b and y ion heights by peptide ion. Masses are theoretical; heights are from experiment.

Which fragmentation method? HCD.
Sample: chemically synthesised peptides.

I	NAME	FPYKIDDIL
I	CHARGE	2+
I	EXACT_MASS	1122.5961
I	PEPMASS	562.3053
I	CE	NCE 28
| mass | norm. int. % | annotation |
| --- | --- | --- |
| 132.102 | 59 | y1 |
| 245.128 | 16 | b2 |
| 245.186 | 11 | y2 |
| 382.703 | 2 | b6²⁺ |
| 408.192 | 4 | b3 |
| 440.216 | 57 | b7²⁺ |
| 488.771 | 81 | y8²⁺ |
| 496.758 | 21 | b8²⁺ |
| 536.287 | 5 | b4 |
| 649.371 | 8 | b5 |
| 716.419 | 7 | y6 |
| 764.398 | 12 | b6 |
| 879.425 | 100 | b7 |
| 976.535 | 22 | y8 |
| 992.509 | 68 | b8 |
END

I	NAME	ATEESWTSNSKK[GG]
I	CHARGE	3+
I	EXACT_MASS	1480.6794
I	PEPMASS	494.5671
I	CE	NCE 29
| mass | norm. int. % | annotation |
| --- | --- | --- |
| 173.092 | 55 | b2 |
| 261.156 | 27 | y1 |
| 295.666 | 3 | y4²⁺ |
| 302.135 | 5 | b3 |
| 339.182 | 6 | y5²⁺ |
| 389.251 | 19 | y2 |
| 389.706 | 10 | y6²⁺ |
| 431.177 | 9 | b4 |
| 476.283 | 37 | y3 |
| 482.746 | 12 | y7²⁺ |
| 518.209 | 3 | b5 |
| 526.262 | 6 | y8²⁺ |
| 590.326 | 47 | y4 |
| 590.783 | 4 | y9²⁺ |
| 655.305 | 5 | y10²⁺ |
| 677.358 | 100 | y5 |
| 705.828 | 1 | y11²⁺ |
| 778.405 | 82 | y6 |
| 964.485 | 10 | y7 |
| 1051.517 | 13 | y8 |
| 1180.559 | 2 | y9 |
END

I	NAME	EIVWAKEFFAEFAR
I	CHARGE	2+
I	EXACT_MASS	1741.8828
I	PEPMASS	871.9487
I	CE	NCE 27
| mass | norm. int. % | annotation |
| --- | --- | --- |
| 175.119 | 7 | y1 |
| 243.134 | 53 | b2 |
| 342.202 | 53 | b3 |
| 393.224 | 20 | y3 |
| 522.267 | 7 | y4 |
| 528.282 | 27 | b4 |
| 572.793 | 13 | y9²⁺ |
| 593.304 | 13 | y5 |
| 599.319 | 27 | b5 |
| 608.311 | 13 | y10²⁺ |
| 701.351 | 100 | y11²⁺ |
| 740.373 | 20 | y6 |
| 750.885 | 87 | y12²⁺ |
| 807.427 | 13 | y13²⁺ |
| 856.456 | 20 | b7 |
| 887.441 | 40 | y7 |
| 1016.484 | 67 | y8 |
| 1144.579 | 60 | y9 |
| 1215.616 | 60 | y10 |
| 1401.695 | 33 | y11 |
END

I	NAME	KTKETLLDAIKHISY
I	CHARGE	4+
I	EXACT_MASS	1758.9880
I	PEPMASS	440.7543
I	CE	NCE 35
| mass | norm. int. % | annotation |
| --- | --- | --- |
| 182.081 | 100 | y1 |
| 230.150 | 13 | b2 |
| 244.147 | 2 | b4²⁺ |
| 269.113 | 50 | y2 |
| 294.671 | 2 | b5²⁺ |
| 334.194 | 3 | b9³⁺ |
| 351.213 | 6 | b6²⁺ |
| 358.245 | 3 | b3 |
| 380.721 | 3 | y6²⁺ |
| 382.197 | 1 | y3 |
| 407.755 | 3 | b7²⁺ |
| 416.240 | 9 | y7²⁺ |
| 465.269 | 7 | b8²⁺ |
| 473.753 | 7 | y8²⁺ |
| 487.287 | 3 | b4 |
| 500.787 | 2 | b9²⁺ |
| 519.256 | 5 | y4 |
| 526.979 | 2 | b14³⁺ |
| 530.295 | 9 | y9²⁺ |
| 544.638 | 2 | y14³⁺ |
| 586.837 | 2 | y10²⁺ |
| 588.335 | 3 | b5 |
| 637.361 | 1 | y11²⁺ |
| 647.351 | 10 | y5 |
| 689.906 | 2 | b12²⁺ |
| 701.419 | 6 | b6 |
| 701.882 | 2 | y12²⁺ |
| 760.435 | 2 | y6 |
| 831.472 | 2 | y7 |
| 929.530 | 1 | b8 |
| 946.499 | 3 | y8 |
| 1113.651 | 2 | b10 |
END

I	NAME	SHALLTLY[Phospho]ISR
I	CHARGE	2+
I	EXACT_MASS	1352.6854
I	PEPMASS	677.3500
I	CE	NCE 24
| mass | norm. int. % | annotation |
| --- | --- | --- |
| 175.119 | 11 | y1 |
| 225.098 | 100 | b2 |
| 262.151 | 3 | y2 |
| 296.135 | 61 | b3 |
| 375.235 | 4 | y3 |
| 409.219 | 61 | b4 |
| 522.303 | 59 | b5 |
| 618.265 | 22 | y4 |
| 623.351 | 13 | b6 |
| 633.834 | 13 | y10²⁺ |
| 731.349 | 29 | y5 |
| 736.435 | 11 | b7 |
| 832.396 | 100 | y6 |
| 945.481 | 65 | y7 |
| 979.465 | 3 | b8 |
| 1058.565 | 51 | y8 |
| 1092.549 | 4 | b9 |
| 1129.602 | 95 | y9 |
END

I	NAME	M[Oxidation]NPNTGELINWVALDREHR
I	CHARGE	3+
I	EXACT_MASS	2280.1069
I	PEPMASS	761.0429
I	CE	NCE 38
| mass | norm. int. % | annotation |
| --- | --- | --- |
| 175.119 | 100 | y1 |
| 262.086 | 48 | b2 |
| 299.164 | 12 | y4²⁺ |
| 312.178 | 49 | y2 |
| 441.220 | 17 | y3 |
| 597.322 | 48 | y4 |
| 648.334 | 22 | y10²⁺ |
| 704.876 | 17 | y11²⁺ |
| 761.418 | 72 | y12²⁺ |
| 825.939 | 16 | y13²⁺ |
| 854.450 | 38 | y14²⁺ |
| 896.470 | 15 | y7 |
| 904.974 | 44 | y15²⁺ |
| 961.995 | 39 | y16²⁺ |
| 1010.522 | 65 | y17²⁺ |
END